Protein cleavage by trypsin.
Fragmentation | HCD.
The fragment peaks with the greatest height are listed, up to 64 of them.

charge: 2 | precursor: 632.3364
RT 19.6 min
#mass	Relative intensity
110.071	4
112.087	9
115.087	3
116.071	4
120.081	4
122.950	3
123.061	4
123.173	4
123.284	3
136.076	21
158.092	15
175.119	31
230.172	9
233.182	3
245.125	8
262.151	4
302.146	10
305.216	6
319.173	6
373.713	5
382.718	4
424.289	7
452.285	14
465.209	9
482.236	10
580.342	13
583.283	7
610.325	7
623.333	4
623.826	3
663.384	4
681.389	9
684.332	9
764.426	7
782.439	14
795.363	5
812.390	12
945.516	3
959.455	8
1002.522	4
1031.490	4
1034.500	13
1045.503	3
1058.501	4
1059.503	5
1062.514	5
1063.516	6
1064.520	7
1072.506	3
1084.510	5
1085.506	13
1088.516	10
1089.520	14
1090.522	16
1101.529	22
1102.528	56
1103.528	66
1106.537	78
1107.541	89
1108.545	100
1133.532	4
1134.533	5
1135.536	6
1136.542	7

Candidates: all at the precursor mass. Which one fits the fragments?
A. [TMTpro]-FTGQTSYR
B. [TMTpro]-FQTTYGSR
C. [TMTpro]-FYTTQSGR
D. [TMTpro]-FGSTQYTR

B, [TMTpro]-FQTTYGSR.

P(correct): 99%
Peaks accounted for: [(175.119, "y1"), (262.151, "y2"), (319.173, "y3"), (482.236, "y4"), (583.283, "y5"), (684.332, "y6"), (812.390, "y7"), (452.285, "b1"), (580.342, "b2"), (681.389, "b3"), (782.439, "b4"), (1002.522, "b6"), (158.092, "y1-NH3"), (245.125, "y2-NH3"), (302.146, "y3-NH3"), (465.209, "y4-NH3"), (795.363, "y7-NH3"), (663.384, "b3-H2O"), (764.426, "b4-H2O"), (424.289, "a1"), (623.333, "parent-H2O++"), (623.826, "parent-NH3++"), (112.087, "imm R-NH3"), (120.081, "imm F"), (136.076, "imm Y"), (305.216, "whole tag")]